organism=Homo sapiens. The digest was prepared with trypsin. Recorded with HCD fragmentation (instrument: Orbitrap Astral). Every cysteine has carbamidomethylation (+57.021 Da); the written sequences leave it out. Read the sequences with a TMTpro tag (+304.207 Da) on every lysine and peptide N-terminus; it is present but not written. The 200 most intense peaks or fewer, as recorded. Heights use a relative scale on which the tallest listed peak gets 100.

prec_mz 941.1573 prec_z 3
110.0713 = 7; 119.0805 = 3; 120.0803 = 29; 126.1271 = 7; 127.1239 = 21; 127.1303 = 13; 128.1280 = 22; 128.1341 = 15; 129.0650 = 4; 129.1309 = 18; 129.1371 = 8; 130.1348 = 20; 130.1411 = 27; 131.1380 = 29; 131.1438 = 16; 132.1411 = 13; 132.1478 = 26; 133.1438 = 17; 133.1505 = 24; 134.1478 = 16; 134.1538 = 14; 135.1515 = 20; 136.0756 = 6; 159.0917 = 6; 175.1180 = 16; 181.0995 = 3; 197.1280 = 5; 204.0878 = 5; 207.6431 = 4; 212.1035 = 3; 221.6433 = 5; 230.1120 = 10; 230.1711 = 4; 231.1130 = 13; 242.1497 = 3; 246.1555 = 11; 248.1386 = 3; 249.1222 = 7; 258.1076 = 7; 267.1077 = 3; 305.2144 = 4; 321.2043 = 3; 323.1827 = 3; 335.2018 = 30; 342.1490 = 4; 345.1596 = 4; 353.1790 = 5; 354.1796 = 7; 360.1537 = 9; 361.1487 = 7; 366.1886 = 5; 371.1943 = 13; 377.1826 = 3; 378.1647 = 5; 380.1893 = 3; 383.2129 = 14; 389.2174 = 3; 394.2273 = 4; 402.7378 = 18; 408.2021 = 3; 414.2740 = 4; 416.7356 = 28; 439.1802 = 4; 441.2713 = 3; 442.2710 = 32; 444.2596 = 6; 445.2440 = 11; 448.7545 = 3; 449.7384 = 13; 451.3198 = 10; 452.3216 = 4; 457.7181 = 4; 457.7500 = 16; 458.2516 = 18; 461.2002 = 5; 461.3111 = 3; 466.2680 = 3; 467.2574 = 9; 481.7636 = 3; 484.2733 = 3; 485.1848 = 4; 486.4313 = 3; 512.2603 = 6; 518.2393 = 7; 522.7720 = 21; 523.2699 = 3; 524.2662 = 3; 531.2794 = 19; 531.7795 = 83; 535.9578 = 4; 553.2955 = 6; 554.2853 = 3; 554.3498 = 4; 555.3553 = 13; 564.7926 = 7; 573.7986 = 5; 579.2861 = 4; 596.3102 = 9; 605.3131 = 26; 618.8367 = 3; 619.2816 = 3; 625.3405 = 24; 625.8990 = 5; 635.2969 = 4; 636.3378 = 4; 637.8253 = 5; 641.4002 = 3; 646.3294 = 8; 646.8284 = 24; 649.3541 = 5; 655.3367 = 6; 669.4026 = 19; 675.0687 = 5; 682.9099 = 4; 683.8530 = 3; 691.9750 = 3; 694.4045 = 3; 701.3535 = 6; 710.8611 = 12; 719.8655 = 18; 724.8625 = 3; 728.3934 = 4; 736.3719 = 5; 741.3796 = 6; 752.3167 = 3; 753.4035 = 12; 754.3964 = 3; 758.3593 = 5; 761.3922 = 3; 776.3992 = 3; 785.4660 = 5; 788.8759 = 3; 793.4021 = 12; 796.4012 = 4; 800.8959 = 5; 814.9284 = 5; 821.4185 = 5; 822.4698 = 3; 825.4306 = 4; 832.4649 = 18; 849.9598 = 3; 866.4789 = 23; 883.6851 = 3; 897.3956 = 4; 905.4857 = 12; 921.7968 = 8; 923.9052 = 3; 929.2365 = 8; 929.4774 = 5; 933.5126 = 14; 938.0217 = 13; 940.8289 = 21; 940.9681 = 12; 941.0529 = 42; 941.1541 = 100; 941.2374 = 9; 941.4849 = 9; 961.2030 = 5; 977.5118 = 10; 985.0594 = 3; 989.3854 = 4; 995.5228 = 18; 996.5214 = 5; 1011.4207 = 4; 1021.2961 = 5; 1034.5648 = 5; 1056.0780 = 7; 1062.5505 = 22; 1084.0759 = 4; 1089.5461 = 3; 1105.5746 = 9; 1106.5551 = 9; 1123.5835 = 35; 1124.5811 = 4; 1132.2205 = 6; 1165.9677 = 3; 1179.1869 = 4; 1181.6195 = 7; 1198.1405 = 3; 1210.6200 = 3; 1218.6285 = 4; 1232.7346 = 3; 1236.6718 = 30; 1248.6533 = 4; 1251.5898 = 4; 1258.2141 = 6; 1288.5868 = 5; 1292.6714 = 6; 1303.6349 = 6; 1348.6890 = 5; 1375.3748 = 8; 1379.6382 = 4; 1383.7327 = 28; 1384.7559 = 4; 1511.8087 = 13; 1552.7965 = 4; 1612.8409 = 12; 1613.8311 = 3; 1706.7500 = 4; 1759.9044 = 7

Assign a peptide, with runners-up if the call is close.
HLNYTEFTQFLQELQLEHAR 99%

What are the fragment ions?
941.15 = prec 3+ | 531.78 = b6 2+ | 1123.58 = y9 | 442.27 = b1 | 335.20 = b3 2+ | 1236.67 = y10 | 131.14 = reporter ion | 120.08 = imm. F | 416.74 = b4 2+ | 1383.73 = y11 | 130.14 = reporter ion | 605.31 = b7 2+ | 132.15 = reporter ion | 646.83 = b8-H2O 2+ | 625.34 = y5 | 133.15 = reporter ion | 866.48 = y7 | 128.13 = reporter ion | 1062.55 = b6 | 127.12 = reporter ion | 522.77 = b6-H2O 2+ | 130.13 = reporter ion | 135.15 = reporter ion | 669.40 = b3 | 995.52 = y8 | 129.13 = reporter ion | 719.87 = b9 2+ | 458.25 = b5-H2O 2+ | 832.46 = b4 | 133.14 = reporter ion | 175.12 = y1 | 134.15 = reporter ion | 131.14 = reporter ion | 128.13 = reporter ion | 134.15 = reporter ion | 383.21 = y3 | 933.51 = b5 | 132.14 = reporter ion | 555.36 = b2 | 1511.81 = y12 | 127.13 = reporter ion | 231.11 = int FT-H2O | 371.19 = int LQE | 753.40 = y6 | 1612.84 = y13 | 710.86 = b9-H2O 2+ | 793.40 = b10 2+ | 246.16 = y2 | 230.11 = int TQ | 977.51 = y8-H2O | 941.48 = prec 3+ isotope | 467.26 = b5 2+ | 1106.56 = y9-NH3 | 1105.57 = y9-H2O | 596.31 = b7-H2O 2+ | 360.15 = int TEF-H2O | 129.14 = reporter ion | 1759.90 = y14 | 110.07 = imm. H | 126.13 = reporter ion | 258.11 = int QE | 249.12 = int FT | 1292.67 = b8-H2O | 553.30 = y9-H2O 2+ | 512.26 = y4 | 136.08 = imm. Y | 736.37 = y6-NH3 | 378.16 = int TEF | 221.64 = b1 2+ | 366.19 = y3-NH3 | 996.52 = y8 isotope | 353.18 = int LQE-H2O | 414.27 = a1 | 1124.58 = y9 isotope | 305.21 = tag ion | 242.15 = int LQ | 618.84 = y10 2+ | 641.40 = a3 | 380.19 = int LEH | 1613.83 = y13 isotope | 484.27 = int LQEL | 267.11 = int EH | 683.85 = y11-NH3 2+ | 377.18 = int FTQ | 212.10 = int TQ-H2O | 523.27 = b6-H2O 2+ isotope | 389.22 = int QFL

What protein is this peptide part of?
Electrogenic aspartate/glutamate antiporter SLC25A12, mitochondrial (SLC25A12, O75746), residues 144 to 163.

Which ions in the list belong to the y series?
y1, y2, y3, y4, y5, y6, y7, y8, y9, y10, y11, y12, y13 and y14.

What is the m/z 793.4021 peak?
m/z: 793.4021 | Ion: b10 2+ | Description: the first 10 residues (HLNYTEFTQF), charge 2+